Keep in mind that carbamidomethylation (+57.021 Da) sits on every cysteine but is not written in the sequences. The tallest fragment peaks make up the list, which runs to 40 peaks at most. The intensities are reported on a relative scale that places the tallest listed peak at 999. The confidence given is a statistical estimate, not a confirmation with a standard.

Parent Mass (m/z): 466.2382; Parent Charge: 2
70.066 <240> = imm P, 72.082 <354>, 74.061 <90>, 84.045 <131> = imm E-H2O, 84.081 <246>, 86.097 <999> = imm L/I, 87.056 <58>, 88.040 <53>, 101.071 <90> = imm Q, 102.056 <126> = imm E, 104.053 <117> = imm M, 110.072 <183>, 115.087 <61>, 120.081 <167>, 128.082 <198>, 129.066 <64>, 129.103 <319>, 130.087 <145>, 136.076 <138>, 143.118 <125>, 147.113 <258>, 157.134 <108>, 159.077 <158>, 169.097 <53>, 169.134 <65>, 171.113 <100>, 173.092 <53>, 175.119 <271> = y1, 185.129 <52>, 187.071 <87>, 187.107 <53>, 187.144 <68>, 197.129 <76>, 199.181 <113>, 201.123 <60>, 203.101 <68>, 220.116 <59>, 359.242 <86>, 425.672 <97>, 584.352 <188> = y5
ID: MSEPALQR
Confidence: very likely, 90%
Modified residues: none; Chemical formula: C38H66N12O13S; Monoisotopic mass: 930.4593 Da; Intensity explained: 36%; Backbone bonds with an ion: 2 of 7; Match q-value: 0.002; Taxon: Caenorhabditis elegans; Neutral mass: 930.462 Da

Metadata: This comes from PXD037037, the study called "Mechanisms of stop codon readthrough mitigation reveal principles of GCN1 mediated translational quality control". Species listed for the study: Caenorhabditis elegans and Homo sapiens. Cleavage enzyme: trypsin. Run on Q Exactive HF, fragmented with HCD.